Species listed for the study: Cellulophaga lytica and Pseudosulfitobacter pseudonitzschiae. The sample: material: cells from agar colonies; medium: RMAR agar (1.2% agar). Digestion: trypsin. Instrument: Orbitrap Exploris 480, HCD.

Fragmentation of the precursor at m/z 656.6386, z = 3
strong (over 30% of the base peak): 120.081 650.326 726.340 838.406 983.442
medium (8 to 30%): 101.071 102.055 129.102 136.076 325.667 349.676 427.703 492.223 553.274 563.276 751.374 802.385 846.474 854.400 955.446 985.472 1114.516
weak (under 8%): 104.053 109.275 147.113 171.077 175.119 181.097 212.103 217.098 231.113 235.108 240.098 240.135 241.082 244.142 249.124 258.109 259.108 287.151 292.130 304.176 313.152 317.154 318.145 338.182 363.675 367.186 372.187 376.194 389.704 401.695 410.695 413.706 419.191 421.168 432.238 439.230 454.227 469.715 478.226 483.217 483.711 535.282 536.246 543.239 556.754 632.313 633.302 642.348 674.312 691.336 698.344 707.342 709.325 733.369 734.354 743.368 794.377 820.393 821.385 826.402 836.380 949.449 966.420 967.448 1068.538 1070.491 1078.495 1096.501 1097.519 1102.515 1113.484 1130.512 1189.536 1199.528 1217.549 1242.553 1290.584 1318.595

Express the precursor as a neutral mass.
1966.894 Da, which is the difference m/z − 1.00728 multiplied by 3.

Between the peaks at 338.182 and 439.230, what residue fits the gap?
Peak-to-peak difference 101.048; matches threonine (T), residue mass 101.048.

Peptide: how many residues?
A total of 15 residues.

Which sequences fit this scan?
FRQMYQEFSTPNTYR, high, 90%

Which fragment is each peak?
650.326 is y5; 838.406 is y7; 120.081 is Imm-F; 983.442 is b7; 726.340 is b5; 985.472 is y8; 854.400 is b6; 136.076 is Imm-Y; 325.667 is y5^2; 563.276 is b4; 751.374 is y6; 1114.516 is y9; 955.446 is a7; 492.223 is b7^2; 101.071 is Imm-Q; 553.274 is y4; 102.055 is Imm-E; 427.703 is b6^2; 698.344 is a5; 1130.512 is b8; 633.302 is y5-NH3; 292.130 is internal-YQ; 175.119 is y1; 367.186 is y6-H2O^2; 1199.528 is b9-H2O; 258.109 is internal-QE; 439.230 is y3; 432.238 is b3; 376.194 is y6^2; 535.282 is a4; 966.420 is b7-NH3; 104.053 is Imm-M; 826.402 is a6; 304.176 is b2; 820.393 is y7-H2O; 483.711 is b7-NH3^2; 419.191 is b6-NH3^2; 363.675 is b5^2; 1318.595 is b10; 317.154 is y5-NH3^2; 1102.515 is a8; 536.246 is y4-NH3; 1096.501 is y9-H2O; 287.151 is b2-NH3; 212.103 is internal-PN; 338.182 is y2; 1217.549 is b9; 821.385 is y7-NH3; 313.152 is internal-TPN; 632.313 is y5-H2O; 217.098 is internal-FS-H2O; 483.217 is b7-H2O^2; 733.369 is y6-H2O; 235.108 is internal-FS; 240.098 is internal-QE-H2O; 734.354 is y6-NH3; 836.380 is b6-H2O; 1113.484 is b8-NH3; 556.754 is b8-H2O^2